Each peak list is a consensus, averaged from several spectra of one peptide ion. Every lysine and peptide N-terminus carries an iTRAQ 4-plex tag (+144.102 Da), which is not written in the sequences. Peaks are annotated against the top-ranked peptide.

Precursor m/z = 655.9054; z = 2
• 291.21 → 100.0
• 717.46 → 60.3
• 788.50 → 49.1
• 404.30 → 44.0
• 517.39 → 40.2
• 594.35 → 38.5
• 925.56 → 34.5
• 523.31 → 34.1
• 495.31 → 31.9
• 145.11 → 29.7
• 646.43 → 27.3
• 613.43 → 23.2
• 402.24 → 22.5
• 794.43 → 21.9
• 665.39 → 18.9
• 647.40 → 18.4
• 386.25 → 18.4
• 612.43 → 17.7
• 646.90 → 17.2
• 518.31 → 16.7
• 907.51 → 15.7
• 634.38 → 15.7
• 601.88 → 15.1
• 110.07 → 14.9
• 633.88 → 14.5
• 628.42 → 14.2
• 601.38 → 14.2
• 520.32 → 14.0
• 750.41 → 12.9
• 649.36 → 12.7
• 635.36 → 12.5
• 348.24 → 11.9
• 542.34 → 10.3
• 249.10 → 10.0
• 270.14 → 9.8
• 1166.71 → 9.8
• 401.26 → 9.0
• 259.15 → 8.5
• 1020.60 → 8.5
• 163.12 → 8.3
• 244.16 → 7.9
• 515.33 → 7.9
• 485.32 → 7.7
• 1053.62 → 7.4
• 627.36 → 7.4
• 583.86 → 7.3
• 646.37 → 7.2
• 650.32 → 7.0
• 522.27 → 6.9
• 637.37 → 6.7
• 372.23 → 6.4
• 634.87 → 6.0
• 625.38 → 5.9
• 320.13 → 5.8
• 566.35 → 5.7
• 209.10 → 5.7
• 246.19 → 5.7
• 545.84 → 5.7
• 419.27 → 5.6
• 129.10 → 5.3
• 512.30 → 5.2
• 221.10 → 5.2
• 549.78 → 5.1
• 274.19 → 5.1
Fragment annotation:
y1 +K: 291.21
y2 +I: 404.30
y3 +L: 517.39
y4 +E: 646.43
y5 +A: 717.46
y6 +A: 788.50
y7 +H: 925.56
y8 +Q: 1053.62
b2 +LQ: 386.25
b3 +H: 523.31
b4 +A: 594.35
b5 +A: 665.39
b6 +E: 794.43
b7 +L: 907.51
b8 +I: 1020.60
y1-NH3: 274.19
y4-H2O: 628.42
y8-H2O++: 518.31
a3: 495.31
a4: 566.35
prec-H2O++: 646.90
prec-NH3++: 647.40
int HA: 209.10
imm H: 110.07
whole tag: 145.11
Peptide: LQHAAELIK (0.99)
PTMs: only the fixed ones | Formula: C54[13C]6H103N15[15N]2O15 | Calculated monoisotopic mass: 1309.7962 Da | Order not shown by the fragments: none

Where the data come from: The biological material was derived from Plasmodium falciparum. Precursor fragmentation: HCD.